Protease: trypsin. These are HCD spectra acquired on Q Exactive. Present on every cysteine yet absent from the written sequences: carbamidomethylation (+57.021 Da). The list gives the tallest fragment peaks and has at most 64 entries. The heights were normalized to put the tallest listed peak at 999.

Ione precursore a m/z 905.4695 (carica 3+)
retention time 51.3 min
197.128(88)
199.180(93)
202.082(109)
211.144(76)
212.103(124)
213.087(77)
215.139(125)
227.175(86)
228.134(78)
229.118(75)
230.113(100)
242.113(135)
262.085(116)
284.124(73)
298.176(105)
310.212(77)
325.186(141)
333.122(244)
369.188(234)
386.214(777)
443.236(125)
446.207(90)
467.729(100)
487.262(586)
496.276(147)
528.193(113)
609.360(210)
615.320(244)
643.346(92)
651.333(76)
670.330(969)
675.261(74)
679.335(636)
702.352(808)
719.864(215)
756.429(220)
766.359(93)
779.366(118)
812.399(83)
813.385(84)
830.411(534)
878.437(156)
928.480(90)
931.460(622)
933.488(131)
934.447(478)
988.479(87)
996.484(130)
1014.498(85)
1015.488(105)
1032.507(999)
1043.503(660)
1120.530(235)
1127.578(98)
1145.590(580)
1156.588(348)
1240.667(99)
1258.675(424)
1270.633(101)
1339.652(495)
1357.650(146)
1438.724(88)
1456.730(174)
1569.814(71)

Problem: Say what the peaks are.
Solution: y_3 = 386.214; y_4 = 487.262; y_5 = 615.320; y_6 = 702.352; y_7 = 830.411; y_8 = 931.460; y_9 = 1032.507; y_10 = 1145.590; y_11 = 1258.675; b_2 = 211.144; b_3 = 298.176; b_5 = 496.276; b_6 = 609.360; b_7 = 756.429; b_9 = 928.480; b_10 = 1043.503; b_11 = 1156.588; b_12 = 1270.633; b_14 = 1456.730; b_15 = 1569.814; y_3-NH3 = 369.188; y_7-H2O = 812.399; y_7-NH3 = 813.385; y_9-H2O = 1014.498; y_9-NH3 = 1015.488; y_10-H2O = 1127.578; y_11-H2O = 1240.667; b_13-H2O = 1339.652; b_14-H2O = 1438.724; int TL-H2O = 197.128; int LL-CO = 199.180; int NS = 202.082; int PN = 212.103; int TL = 215.139; int LL = 227.175; int IN = 228.134; int DI = 229.118; int TQ = 230.113; int PSPTLF = 643.346

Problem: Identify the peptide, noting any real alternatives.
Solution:
- IPSPTLFGDDINSVLLTTQSQTPNR, 99%

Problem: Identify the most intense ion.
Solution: m/z 1032.507 corresponds to y_9, i.e. the last 9 residues (TTQSQTPNR), charge 1+.

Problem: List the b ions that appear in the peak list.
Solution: b2, b3, b5, b6, b7, b9, b10, b11, b12, b14 and b15.

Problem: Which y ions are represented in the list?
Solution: y3, y4, y5, y6, y7, y8, y9, y10 and y11.